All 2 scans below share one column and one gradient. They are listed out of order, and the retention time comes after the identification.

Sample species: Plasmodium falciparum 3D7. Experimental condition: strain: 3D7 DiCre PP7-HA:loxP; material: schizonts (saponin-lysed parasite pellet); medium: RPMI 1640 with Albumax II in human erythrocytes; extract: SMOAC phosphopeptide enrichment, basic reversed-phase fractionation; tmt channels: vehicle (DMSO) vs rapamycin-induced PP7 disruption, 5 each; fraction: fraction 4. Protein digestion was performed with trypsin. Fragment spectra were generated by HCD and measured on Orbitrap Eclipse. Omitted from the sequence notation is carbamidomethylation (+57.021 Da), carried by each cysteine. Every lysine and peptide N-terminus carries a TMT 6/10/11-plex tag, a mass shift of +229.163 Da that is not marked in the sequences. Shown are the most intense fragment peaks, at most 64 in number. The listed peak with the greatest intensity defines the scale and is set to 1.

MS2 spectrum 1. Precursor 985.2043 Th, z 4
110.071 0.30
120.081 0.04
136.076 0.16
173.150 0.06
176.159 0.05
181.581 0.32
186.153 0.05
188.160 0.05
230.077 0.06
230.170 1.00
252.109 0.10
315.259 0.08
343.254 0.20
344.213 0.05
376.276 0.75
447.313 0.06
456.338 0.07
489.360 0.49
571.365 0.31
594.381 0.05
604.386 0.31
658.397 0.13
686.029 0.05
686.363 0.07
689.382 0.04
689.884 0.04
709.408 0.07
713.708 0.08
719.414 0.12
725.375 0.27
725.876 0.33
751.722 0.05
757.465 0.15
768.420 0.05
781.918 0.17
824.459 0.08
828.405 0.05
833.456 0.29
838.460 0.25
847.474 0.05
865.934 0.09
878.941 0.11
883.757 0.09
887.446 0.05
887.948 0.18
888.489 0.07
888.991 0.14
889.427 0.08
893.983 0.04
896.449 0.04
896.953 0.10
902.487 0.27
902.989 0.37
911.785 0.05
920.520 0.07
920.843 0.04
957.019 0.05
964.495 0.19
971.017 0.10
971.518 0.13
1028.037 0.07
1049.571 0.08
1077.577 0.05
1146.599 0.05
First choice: LIDSVYEERDIIQHNT(ph)NDDNS(ph)LMNDDIK
Match probability: 0.99
Alternative assignments: nothing close
Labelled peaks:
y1 +K: 376.276
y2 +I: 489.360
y3 +D: 604.386
y4 +D: 719.414
y5 +N: 833.456
y6 +M: 964.495
y7 +L: 1077.577
b1 +L: 343.254
b2 +I: 456.338
b3 +D: 571.365
b4 +S: 658.397
b5 +V: 757.465
b6 +Y: 920.520
b7 +E: 1049.571
b10 2+ +ERD: 725.375
b11 2+ +I: 781.918
b12 2+ +I: 838.460
b13 2+ +Q: 902.487
b14 2+ +H: 971.017
b15 2+ +N: 1028.037
y8-H3PO4: 1146.599
b13-NH3 2+: 893.983
a1: 315.259
internal-ND: 230.077
internal-HN: 252.109
imm H: 110.071
imm Y: 136.076
intact tag: 230.170
b10 2+ 13C: 725.876
b13 2+ 13C: 902.989
b14 2+ 13C: 971.518
tR = 123.7 min

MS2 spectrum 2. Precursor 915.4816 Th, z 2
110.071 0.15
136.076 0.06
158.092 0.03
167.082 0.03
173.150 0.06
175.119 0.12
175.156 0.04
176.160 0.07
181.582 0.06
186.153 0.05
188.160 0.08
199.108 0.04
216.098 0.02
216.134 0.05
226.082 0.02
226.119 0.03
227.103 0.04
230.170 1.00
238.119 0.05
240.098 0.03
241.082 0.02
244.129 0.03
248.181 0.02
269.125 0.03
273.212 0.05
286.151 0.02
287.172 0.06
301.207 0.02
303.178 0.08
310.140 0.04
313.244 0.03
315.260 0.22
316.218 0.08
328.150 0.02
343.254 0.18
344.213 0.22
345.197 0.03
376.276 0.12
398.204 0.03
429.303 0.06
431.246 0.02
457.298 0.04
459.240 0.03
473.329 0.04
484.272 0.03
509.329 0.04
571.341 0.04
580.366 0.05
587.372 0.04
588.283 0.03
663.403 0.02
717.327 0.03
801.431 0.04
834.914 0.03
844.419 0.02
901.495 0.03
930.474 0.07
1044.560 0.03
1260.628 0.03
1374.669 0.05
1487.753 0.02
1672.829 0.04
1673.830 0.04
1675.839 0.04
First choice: NINTEELQNLEQR
Match probability: 0.99
Alternative assignments: nothing close
Labelled peaks:
y1 +R: 175.119
y2 +Q: 303.178
b1 +N: 344.213
b2 +I: 457.298
b3 +N: 571.341
b5 +TE: 801.431
b6 +E: 930.474
y1-NH3: 158.092
y2-NH3: 286.151
a1: 316.218
a2: 429.303
intact tag: 230.170
tR = 74.5 min